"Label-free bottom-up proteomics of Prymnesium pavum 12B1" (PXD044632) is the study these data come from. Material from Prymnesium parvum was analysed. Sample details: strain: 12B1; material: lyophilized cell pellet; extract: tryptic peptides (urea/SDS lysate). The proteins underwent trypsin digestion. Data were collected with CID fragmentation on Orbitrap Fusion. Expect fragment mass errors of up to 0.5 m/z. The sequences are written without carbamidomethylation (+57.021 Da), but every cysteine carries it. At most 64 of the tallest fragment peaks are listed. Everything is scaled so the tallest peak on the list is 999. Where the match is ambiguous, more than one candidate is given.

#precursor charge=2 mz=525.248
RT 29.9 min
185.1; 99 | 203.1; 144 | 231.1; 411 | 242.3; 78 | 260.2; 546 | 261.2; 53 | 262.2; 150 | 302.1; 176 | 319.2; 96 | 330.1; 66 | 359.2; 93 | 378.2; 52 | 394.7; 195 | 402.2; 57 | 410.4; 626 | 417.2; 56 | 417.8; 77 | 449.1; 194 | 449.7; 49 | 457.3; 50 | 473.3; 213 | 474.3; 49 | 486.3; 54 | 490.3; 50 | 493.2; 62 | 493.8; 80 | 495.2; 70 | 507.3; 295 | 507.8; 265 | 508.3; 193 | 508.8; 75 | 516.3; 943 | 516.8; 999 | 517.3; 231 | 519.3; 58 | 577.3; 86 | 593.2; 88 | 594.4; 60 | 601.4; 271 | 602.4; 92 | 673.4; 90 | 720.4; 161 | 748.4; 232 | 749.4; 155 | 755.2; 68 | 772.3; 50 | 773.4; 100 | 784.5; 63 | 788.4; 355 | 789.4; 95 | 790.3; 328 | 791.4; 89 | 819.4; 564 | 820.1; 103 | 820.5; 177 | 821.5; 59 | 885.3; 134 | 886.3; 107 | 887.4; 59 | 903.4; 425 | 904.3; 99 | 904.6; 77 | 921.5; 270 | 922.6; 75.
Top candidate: DDAM[Oxidation]QNVLK
Estimated confidence: confident
Could also be: nothing close
Calculated monoisotopic mass: 1048.4859 Da
Intensity explained: 52%
Taxon: Prymnesium parvum
Order taken from the database: none
Interpreted peaks: a2 = 203.1 | b2 = 231.1 | y2-H2O = 242.3 | y2 = 260.2 | b3 = 302.1 | y3 = 359.2 | y7++ = 410.4 | b4 = 449.1 | y4 = 473.3 | y4 iso1 = 474.3 | p-H2O++ = 516.3 | b5 = 577.3 | y5 = 601.4 | y5 iso1 = 602.4 | y6 = 748.4 | b7-H2O = 772.3 | b7-NH3 = 773.4 | b7 = 790.3 | b7 iso1 = 791.4 | y7 = 819.4 | b8-H2O = 885.3 | b8 = 903.4 | b8 iso1 = 904.3